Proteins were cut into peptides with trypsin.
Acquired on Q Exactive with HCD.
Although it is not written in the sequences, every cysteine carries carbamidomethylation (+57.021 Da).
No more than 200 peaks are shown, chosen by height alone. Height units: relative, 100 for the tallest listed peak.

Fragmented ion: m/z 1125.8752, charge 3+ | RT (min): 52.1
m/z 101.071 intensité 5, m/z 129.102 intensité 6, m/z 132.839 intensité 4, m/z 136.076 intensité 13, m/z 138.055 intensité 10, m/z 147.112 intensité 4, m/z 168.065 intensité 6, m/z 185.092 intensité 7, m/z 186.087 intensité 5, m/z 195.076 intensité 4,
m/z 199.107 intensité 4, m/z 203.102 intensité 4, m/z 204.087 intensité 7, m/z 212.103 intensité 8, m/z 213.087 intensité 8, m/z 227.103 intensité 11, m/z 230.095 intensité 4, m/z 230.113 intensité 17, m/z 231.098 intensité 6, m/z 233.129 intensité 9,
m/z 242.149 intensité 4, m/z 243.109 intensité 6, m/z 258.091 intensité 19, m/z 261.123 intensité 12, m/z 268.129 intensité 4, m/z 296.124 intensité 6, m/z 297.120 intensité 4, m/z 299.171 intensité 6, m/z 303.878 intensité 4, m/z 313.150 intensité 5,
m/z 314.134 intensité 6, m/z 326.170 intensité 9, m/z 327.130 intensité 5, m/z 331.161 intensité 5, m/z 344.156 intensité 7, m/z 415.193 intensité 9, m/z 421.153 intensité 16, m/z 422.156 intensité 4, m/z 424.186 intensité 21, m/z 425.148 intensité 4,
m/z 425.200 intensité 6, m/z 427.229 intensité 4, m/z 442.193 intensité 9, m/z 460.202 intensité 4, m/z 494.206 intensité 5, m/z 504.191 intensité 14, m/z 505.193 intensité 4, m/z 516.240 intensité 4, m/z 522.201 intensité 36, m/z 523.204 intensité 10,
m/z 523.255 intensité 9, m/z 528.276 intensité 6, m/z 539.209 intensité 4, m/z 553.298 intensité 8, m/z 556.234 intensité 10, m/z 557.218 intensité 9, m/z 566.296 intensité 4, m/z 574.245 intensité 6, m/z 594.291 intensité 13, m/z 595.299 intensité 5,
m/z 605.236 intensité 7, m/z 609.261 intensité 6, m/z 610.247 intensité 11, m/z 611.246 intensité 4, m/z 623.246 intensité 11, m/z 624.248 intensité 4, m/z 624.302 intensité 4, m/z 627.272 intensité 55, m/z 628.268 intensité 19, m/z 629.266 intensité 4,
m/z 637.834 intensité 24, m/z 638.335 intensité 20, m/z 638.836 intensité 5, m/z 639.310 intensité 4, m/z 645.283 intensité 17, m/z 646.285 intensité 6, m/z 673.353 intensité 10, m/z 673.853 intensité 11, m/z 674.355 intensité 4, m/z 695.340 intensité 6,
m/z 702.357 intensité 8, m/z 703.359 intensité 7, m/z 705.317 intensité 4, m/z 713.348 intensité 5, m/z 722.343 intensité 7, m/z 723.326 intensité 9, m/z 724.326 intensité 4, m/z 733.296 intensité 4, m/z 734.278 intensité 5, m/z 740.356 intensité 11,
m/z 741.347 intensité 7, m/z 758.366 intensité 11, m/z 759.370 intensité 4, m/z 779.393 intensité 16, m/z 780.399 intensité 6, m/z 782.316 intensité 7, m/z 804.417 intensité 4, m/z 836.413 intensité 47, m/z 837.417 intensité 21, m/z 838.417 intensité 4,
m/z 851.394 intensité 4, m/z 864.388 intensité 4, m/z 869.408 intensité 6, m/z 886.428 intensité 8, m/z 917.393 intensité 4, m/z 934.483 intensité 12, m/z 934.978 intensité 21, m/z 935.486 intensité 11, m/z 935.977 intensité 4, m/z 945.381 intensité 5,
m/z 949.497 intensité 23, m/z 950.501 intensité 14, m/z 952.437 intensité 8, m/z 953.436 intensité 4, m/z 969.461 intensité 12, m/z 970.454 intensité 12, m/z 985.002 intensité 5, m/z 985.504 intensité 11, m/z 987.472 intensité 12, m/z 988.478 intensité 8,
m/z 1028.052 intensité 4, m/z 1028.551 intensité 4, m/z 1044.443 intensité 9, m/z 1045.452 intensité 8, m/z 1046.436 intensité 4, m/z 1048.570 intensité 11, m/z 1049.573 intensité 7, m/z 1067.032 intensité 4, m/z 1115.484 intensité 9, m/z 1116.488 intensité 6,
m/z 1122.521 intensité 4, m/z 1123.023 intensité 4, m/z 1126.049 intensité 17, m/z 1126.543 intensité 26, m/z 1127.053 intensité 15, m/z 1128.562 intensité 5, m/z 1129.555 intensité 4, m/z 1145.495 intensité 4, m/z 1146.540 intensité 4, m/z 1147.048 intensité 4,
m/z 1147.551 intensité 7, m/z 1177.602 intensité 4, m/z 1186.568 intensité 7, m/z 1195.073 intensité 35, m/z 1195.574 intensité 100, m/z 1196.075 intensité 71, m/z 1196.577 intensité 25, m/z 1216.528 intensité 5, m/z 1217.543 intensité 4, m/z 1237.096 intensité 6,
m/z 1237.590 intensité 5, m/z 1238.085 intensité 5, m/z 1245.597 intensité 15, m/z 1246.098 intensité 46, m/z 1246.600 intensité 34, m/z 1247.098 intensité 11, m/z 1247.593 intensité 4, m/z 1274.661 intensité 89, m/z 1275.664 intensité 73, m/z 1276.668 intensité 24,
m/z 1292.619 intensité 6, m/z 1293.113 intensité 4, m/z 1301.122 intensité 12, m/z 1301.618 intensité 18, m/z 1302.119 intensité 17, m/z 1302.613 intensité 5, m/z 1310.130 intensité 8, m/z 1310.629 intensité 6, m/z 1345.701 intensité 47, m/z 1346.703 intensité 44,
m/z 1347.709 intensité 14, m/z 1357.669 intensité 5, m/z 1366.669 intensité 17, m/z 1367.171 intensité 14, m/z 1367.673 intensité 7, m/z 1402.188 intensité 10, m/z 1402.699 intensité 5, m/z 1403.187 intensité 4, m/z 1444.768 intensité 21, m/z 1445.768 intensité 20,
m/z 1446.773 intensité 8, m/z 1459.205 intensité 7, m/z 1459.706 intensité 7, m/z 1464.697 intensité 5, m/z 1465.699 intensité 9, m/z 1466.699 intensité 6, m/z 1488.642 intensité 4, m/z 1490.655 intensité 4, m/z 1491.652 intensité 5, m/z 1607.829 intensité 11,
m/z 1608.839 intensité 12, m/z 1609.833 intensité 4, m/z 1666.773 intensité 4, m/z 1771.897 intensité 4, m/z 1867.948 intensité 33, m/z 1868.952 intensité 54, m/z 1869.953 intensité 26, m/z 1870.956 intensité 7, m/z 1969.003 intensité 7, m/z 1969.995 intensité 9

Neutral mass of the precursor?
From (m/z − 1.00728) × 3 we get 3374.604 Da.

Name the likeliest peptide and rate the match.
ETTQNALQTPCYTPYYVAPEVLGPEKYDK, 0.99

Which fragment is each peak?
1274.661: y(11), 1275.664: y(11) 13C, 627.272: b(6)-H2O, 1868.952: y(16) 13C, 1345.701: y(12), 836.413: y(7), 1346.703: y(12) 13C, 522.201: int TPCY, 1195.073: y(20) 2+, 1867.948: y(16), 1869.953: y(16) 13C2, 637.834: y(11) 2+, 1276.668: y(11) 13C2, 949.497: y(8), 1444.768: y(13), 934.978: y(16) 2+ 13C, 424.186: int PYY, 837.417: y(7) 13C, 1445.768: y(13) 13C, 638.335: y(11) 2+ 13C, 258.091: int PC, 1301.618: y(22)-NH3 2+ 13C, 230.113: int TQ, 1302.119: y(22)-NH3 2+ 13C2, 645.283: b(6), 421.153: int PCY, 779.393: y(6), 1245.597: y(21) 2+, 950.501: y(8) 13C, 1347.709: y(12) 13C2, 594.291: int PYYVA, 136.076: imm(Y), 261.123: int PY, 987.472: b(9), 970.454: b(9)-NH3, 934.483: y(16) 2+, 1608.839: y(14) 13C, 1301.122: y(22)-NH3 2+, 969.461: b(9)-H2O, 673.853: y(12) 2+ 13C, 740.356: b(7)-H2O, 1607.829: y(14), 1048.570: y(9), 227.103: int PE, 935.486: y(16) 2+ 13C2, 758.366: b(7), 673.353: y(12) 2+, 523.204: int TPCY 13C, 556.234: b(5)-H2O, 1969.995: y(17) 13C, 523.255: int PYYV, 326.170: int PEV, 557.218: b(5)-NH3, 233.129: int PY-CO, 442.193: b(4)-H2O, 415.193: int TQNA, 213.087: b(2)-H2O, 1446.773: y(13) 13C2, 553.298: y(4), 212.103: int TQ-H2O, 886.428: b(8), 988.478: b(9) 13C, 782.316: int PCYTPY, 1049.573: y(9) 13C, 741.347: b(7)-NH3, 1870.956: y(16) 13C3, 1186.568: y(20)-NH3 2+, 1147.551: y(19) 2+ 13C2, 344.156: int TQN, 1969.003: y(17), 425.200: y(3), 780.399: y(6) 13C, 231.098: b(2), 129.102: y(1)-H2O, 646.285: b(6) 13C, 574.245: b(5), 243.109: int QN, 314.134: b(3)-H2O, 299.171: int NAL, 638.836: y(11) 2+ 13C2, 313.150: int TTQ-H2O, 331.161: int TTQ, 1302.613: y(22)-NH3 2+ 13C3, 1491.652: b(13)-NH3, 101.071: imm(Q), 186.087: int NA, 595.299: int PYYVA 13C, 985.002: y(17) 2+, 199.107: int TP, 427.229: int QNAL, 1177.602: y(10), 1147.048: y(19) 2+ 13C, 422.156: int PCY 13C, 230.095: int PC-CO, 674.355: y(12) 2+ 13C2, 804.417: y(14) 2+, 838.417: y(7) 13C2, 203.102: a(2), 425.148: int CYT, 460.202: b(4), 759.370: b(7) 13C, 1609.833: y(14) 13C2, 147.112: y(1), 1146.540: y(19) 2+, 242.149: int LQ, 1490.655: b(13)-H2O

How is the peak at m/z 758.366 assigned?
That's b(7) at m/z 758.366, in other words the first 7 residues (ETTQNAL), charge 1+.

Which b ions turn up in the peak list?
b2, b4, b5, b6, b7, b8 and b9.

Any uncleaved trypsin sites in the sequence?
Yes; the enzyme missed 1, after K26.

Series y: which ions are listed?
y1, y3, y4, y6, y7, y8, y9, y10, y11, y12, y13, y14, y16, y17, y19, y20 and y21.